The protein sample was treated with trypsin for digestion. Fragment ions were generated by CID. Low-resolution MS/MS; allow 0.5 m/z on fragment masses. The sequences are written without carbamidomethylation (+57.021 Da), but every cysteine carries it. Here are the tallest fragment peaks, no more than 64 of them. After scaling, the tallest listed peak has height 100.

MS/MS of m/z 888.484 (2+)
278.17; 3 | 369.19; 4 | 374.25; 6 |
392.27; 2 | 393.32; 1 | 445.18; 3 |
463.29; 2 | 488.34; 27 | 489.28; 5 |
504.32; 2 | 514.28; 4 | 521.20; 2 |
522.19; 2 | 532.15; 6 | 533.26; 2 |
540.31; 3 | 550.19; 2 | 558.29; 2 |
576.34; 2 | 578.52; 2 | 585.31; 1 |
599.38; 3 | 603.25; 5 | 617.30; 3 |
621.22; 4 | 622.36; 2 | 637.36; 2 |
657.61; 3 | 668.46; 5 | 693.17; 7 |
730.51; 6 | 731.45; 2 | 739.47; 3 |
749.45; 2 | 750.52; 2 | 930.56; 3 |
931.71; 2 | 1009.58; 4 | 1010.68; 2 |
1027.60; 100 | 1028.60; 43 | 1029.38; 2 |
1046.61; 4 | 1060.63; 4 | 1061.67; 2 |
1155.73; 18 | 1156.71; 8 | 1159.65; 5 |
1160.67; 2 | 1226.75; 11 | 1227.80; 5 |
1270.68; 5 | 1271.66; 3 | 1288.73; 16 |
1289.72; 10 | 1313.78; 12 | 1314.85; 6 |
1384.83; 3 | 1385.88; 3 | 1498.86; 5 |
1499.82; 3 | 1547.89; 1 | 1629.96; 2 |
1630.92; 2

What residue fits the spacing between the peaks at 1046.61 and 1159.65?
Spacing 113.04 -> leucine or isoleucine (L/I), residue mass 113.08.

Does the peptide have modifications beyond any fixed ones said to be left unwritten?
Modifications to report: none.

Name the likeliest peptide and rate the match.
EVYASAKPTVLEPIMK - very high

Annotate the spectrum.
  278.17 y2
  488.34 y4
  617.30 y5
  730.51 y6
  1027.60 y9
  514.28 y9++
  1155.73 y10
  1226.75 y11
  1313.78 y12
  657.61 y12++
  1384.83 y13
  392.27 b3
  463.29 b4
  621.22 b6
  749.45 b7
  1046.61 b10
  1159.65 b11
  1288.73 b12
  1498.86 b14
  599.38 y5-H2O
  1009.58 y9-H2O
  445.18 b4-H2O
  532.15 b5-H2O
  603.25 b6-H2O
  1270.68 b12-H2O
  489.28 y4 M+1
  533.26 b5-H2O M+1
  622.36 b6 M+1
  1028.60 y9 M+1
  1156.71 y10 M+1
  1160.67 b11 M+1
  1227.80 y11 M+1
  1289.72 b12 M+1
  1314.85 y12 M+1
  1499.82 b14 M+1